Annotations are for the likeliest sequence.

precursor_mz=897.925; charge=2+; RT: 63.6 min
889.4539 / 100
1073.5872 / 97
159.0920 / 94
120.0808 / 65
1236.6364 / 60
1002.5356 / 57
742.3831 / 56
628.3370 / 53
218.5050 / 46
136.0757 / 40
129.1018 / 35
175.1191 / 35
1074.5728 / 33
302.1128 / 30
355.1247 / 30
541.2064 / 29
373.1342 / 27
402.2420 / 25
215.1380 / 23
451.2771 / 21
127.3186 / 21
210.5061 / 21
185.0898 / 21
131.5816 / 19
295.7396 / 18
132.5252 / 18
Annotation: y1 +R at 175.1191, y3 +VQ at 402.2420, y5 +PE at 628.3370, y6 +N at 742.3831, y7 +F at 889.4539, y8 +I at 1002.5356, y9 +A at 1073.5872, y10 +Y at 1236.6364, b4 at 373.1342, b4-H2O at 355.1247, b5-H2O at 541.2064, int. DW at 302.1128, F immonium at 120.0808, Y immonium at 136.0757, W immonium at 159.0920
First choice: EGADWYAIFNPEVQR
Conf.: 0.99
Calculated mass: 1793.8373 Da | Intensity explained: 74% | Bonds covered: 9 of 14 | Neutral mass: 1793.835 Da

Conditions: Conditions of this sample: material: conidial surface peptides (trypsin shaving); medium: potato dextrose agar. The proteins had been digested by trypsin. These spectra were measured on Q Exactive HF.